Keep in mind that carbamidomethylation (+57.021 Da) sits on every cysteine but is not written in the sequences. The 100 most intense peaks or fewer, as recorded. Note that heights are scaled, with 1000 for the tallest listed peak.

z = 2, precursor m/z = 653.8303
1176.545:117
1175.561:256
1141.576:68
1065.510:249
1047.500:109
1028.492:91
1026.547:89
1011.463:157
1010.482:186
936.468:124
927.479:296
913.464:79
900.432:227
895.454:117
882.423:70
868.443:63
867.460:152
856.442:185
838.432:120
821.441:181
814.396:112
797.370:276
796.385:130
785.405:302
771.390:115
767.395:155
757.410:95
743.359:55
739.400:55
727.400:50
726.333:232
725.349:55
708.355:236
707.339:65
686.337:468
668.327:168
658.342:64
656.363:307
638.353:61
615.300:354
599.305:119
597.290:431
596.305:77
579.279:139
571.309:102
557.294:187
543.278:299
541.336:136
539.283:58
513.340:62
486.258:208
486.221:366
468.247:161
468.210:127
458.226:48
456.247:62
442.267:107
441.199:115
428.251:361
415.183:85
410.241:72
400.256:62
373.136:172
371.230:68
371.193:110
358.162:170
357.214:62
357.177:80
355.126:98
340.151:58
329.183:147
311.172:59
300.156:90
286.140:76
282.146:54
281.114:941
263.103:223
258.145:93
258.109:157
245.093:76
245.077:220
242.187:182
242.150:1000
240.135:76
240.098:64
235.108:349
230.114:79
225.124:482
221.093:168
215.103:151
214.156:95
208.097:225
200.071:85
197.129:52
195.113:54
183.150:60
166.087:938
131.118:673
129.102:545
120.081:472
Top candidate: IQEDLKEAVDF (confidence 99%)
Formula: C58H91N13O21
Calculated monoisotopic mass: 1305.6452 Da
Bond coverage: 10 of 10
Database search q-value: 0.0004
Protein match: ATP synthase F(0) complex subunit B1, mitochondrial (asb-1, Q20053)
Location: 190-200
Taxon: Caenorhabditis elegans
Neutral mass: 1305.646 Da
Order taken from the database: none
Explained peaks:
mz,ion
166.087,y1
281.114,y2
708.355,y6
821.441,y7
936.468,y8
1065.510,y9
597.290,y10 2+
242.150,b2
371.193,b3
486.221,b4
599.305,b5
727.400,b6
856.442,b7
927.479,b8
1026.547,b9
1141.576,b10
263.103,y2-H2O
1047.500,y9-H2O
1175.561,y10-H2O
1176.545,y10-NH3
225.124,b2-NH3
468.210,b4-H2O
838.432,b7-H2O
214.156,a2
458.226,a4
571.309,a5
215.103,int VD
230.114,int QE-CO
240.098,int QE-H2O
240.135,int KE-H2O
242.187,int LK
245.077,int ED
258.109,int QE
258.145,int KE
282.146,int EAV-H2O
286.140,int AVD
300.156,int EAV
311.172,int KEA-H2O
329.183,int KEA
340.151,int EDL-H2O
355.126,int QED-H2O
357.214,int DLK
358.162,int EDL
371.230,int LKE
373.136,int QED
415.183,int EAVD
428.251,int KEAV
442.267,int LKEA
486.258,int EDLK
120.081,Imm-F

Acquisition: The sample derives from Caenorhabditis elegans. Recorded for this sample: strain: syp-4::ha(ie29); gfp::cosa-1(meIs8); genotype: HA-tagged SYP-4, GFP-tagged COSA-1; material: meiotic nuclei from germline; time: young adult (48 hours after L1); medium: peptone-enriched nematode growth medium with E. coli OP50; treatment: bait: anti-HA antibody (SYP-4::HA); extract: anti-HA immunoprecipitation, in-gel digestion. The enzyme used for digestion was chymotrypsin.